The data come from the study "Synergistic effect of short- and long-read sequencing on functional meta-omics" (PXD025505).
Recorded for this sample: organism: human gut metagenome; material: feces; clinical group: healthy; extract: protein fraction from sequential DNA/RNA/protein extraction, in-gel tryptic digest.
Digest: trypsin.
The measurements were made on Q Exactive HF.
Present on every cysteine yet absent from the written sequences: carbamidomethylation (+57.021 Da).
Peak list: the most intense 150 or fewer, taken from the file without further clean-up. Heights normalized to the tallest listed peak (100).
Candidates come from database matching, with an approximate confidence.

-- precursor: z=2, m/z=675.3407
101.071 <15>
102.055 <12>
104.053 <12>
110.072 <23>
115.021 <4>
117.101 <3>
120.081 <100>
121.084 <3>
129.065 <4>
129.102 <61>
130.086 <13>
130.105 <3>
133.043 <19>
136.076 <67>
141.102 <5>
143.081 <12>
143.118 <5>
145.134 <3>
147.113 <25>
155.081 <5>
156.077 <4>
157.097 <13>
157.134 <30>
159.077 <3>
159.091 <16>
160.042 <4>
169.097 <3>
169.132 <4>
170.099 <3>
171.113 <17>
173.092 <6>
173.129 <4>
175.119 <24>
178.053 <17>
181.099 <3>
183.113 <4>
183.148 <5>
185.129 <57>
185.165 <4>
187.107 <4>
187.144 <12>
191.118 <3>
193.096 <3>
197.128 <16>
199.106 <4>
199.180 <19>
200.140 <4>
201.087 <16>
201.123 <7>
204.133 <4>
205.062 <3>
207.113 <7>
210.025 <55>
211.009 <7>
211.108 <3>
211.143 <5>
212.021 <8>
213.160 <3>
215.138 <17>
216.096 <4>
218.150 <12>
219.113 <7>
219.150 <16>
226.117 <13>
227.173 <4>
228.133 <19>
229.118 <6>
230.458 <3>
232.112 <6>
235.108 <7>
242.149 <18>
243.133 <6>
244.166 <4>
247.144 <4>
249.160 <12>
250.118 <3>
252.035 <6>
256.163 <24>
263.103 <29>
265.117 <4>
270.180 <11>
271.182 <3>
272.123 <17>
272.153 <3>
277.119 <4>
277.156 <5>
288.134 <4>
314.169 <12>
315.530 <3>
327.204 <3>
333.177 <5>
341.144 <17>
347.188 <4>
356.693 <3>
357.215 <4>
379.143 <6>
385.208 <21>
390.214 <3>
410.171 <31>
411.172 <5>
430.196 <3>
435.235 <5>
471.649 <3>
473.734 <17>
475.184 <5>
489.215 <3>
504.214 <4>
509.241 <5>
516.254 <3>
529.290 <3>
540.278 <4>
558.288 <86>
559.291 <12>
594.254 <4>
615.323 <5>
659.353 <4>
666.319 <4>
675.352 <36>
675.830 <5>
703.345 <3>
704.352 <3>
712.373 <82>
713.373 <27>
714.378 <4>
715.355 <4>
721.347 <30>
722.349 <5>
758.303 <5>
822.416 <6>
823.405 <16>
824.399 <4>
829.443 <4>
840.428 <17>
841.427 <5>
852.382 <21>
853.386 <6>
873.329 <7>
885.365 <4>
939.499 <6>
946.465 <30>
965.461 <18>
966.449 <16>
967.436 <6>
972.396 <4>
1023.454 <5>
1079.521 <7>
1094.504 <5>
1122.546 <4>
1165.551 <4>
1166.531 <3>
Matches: {"IAAEIMYPGADAK": "high, 99%"}
Modified residues: none
Calculated monoisotopic mass: 1348.6697 Da
Explained intensity: 37%
Cleavages seen: 10 of 12
Order not fixed by the main ion series: I1-A2, P8-G9
Interpreted peaks: Imm-E = 102.055, Imm-M = 104.053, y1-H2O = 129.102, y1-NH3 = 130.086, y1-H2O M+1 = 130.105, Imm-Y = 136.076, y1 = 147.113, a2 = 157.134, b2 = 185.129, y2-H2O = 200.140, y2-NH3 = 201.123, y2 = 218.150, internal-PGA = 226.117, b3 = 256.163, internal-AAE = 272.123, internal-AEI = 314.169, y3 = 333.177, internal-PGAD = 341.144, a4 = 357.215, b4 = 385.208, y6-H2O = 540.278, y6 = 558.288, y6 M+1 = 559.291, y7-H2O = 703.345, y7-H2O M+1 = 704.352, y7 = 721.347, y7 M+1 = 722.349, y8 = 852.382, y8 M+1 = 853.386, b9 = 946.465, y9 = 965.461, y10 = 1094.504, y11 = 1165.551